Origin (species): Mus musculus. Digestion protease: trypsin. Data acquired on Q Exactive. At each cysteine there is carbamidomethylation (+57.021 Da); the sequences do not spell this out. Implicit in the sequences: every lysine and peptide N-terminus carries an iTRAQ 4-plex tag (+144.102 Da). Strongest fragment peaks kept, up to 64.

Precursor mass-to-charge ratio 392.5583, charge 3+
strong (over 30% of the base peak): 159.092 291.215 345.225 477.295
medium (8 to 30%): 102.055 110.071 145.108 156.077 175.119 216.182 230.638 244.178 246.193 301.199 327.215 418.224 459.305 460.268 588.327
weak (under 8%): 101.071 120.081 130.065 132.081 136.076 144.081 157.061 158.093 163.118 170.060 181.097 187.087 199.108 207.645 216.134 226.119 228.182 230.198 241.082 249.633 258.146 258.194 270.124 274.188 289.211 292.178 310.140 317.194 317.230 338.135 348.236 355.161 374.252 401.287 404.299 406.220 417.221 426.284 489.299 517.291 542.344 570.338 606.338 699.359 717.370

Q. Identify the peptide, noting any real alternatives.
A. VTPQEWK 98%

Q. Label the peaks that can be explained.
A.
m/z 291.22: y1
m/z 477.30: y2
m/z 606.34: y3
m/z 244.18: b1
m/z 345.23: b2
m/z 570.34: b4
m/z 274.19: y1-NH3
m/z 460.27: y2-NH3
m/z 230.64: y2-NH3(2+)
m/z 588.33: y3-H2O
m/z 717.37: y4-NH3
m/z 327.22: b2-H2O
m/z 216.18: a1
m/z 317.23: a2
m/z 542.34: a4
m/z 181.10: internal-TP-H2O
m/z 199.11: internal-TP
m/z 226.12: internal-PQ
m/z 355.16: internal-PQE
m/z 101.07: imm(Q)
m/z 102.06: imm(E)
m/z 159.09: imm(W)
m/z 145.11: intact tag

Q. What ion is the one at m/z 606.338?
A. m/z 606.338: y3, the last 3 residues (EWK), charge 1+.

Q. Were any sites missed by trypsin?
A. No missed sites.

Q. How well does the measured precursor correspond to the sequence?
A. Calculated m/z 392.5603 implies an error of -5.0 ppm.